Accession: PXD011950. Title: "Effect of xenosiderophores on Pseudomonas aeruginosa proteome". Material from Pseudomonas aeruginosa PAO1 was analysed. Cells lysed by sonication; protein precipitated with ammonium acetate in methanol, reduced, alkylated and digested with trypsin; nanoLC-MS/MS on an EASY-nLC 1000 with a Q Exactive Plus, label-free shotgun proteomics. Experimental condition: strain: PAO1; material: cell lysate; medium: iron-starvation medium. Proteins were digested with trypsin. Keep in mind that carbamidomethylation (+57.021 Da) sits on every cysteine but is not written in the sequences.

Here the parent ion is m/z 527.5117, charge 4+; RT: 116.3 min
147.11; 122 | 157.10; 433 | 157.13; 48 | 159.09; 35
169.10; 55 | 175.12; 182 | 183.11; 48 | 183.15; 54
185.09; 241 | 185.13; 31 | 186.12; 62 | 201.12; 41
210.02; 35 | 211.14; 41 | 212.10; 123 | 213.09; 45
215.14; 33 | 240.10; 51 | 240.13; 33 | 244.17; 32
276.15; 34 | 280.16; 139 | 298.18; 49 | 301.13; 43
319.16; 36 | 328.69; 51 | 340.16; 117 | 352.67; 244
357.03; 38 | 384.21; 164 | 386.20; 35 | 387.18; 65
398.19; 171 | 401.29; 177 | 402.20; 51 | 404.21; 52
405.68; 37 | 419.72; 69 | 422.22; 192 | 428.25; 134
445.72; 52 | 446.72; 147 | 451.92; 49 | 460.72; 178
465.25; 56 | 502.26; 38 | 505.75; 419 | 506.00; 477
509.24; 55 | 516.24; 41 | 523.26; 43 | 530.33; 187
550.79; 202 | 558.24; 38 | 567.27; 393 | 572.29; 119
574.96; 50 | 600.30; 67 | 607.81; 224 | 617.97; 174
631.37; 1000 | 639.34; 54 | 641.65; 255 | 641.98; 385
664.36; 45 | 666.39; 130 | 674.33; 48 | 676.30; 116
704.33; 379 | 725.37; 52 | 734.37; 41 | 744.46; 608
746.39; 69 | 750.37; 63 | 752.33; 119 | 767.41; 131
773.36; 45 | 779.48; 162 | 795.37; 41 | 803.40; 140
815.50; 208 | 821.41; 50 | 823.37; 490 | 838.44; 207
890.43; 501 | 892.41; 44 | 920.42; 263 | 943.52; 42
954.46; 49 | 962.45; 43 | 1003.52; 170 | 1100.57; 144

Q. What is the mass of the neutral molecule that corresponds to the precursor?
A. 2106.018 Da = 4 × (m/z − 1.00728).

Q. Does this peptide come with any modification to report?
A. No.

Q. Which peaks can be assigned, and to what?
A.
147.11 → y1
157.10 → a2
185.09 → b2
276.15 → y2
280.16 → int(PLS-H2O)
298.18 → int(PLS)
352.67 → y5(2+)
386.20 → y3-H2O
387.18 → y3-NH3
402.20 → y6(2+)
404.21 → y3
445.72 → y7(2+)
502.26 → y8(2+)
505.75 → y17(4+)
506.00 → y17(4+) M+1
523.26 → p-NH3(4+)
550.79 → y9(2+)
567.27 → y4
574.96 → y14(3+)
600.30 → b11-H2O(2+)
617.97 → y15(3+)
641.65 → y16(3+)
641.98 → y16(3+) M+1
704.33 → y5
803.40 → y6
890.43 → y7
1003.52 → y8
1100.57 → y9

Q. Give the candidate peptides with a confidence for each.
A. SPAEGRDFFPLSVHYQEK (confidence 99%)